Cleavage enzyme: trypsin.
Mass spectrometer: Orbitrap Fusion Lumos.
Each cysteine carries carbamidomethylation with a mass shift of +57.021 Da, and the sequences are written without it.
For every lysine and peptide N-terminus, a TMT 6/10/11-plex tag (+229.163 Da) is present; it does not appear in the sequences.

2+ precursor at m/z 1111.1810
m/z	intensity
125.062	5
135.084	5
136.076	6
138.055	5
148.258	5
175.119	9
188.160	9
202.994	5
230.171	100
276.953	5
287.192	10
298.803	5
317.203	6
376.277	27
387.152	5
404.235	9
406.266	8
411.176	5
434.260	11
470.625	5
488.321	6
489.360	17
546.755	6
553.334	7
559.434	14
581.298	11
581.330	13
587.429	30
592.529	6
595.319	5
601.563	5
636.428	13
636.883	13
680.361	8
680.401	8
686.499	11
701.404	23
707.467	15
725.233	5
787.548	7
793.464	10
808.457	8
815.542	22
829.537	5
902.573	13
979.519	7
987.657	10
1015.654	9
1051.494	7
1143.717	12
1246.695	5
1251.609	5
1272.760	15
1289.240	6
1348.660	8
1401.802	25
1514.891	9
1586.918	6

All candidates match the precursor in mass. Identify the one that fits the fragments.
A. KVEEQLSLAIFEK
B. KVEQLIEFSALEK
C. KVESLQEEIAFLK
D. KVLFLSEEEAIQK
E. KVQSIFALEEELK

The answer is KVESLQEEIAFLK, option C. Matched b and y ions per candidate: 6 for A, 4 for B, 16 for C, 3 for D and 4 for E.

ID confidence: confident, 99%
Fragment annotation: tag ion (230.171), y1+ (376.277), int QEE (387.152), y2+ (489.360), a1+ (559.434), b1+ (587.429), y3+ (636.428), b7++ (636.883), b2+ (686.499), b8++ (701.404), y4+ (707.467), a3+ (787.548), b10++ (793.464), b3+ (815.542), b4+ (902.573), a5+ (987.657), b5+ (1015.654), b6+ (1143.717), b7+ (1272.760), b8+ (1401.802), b9+ (1514.891)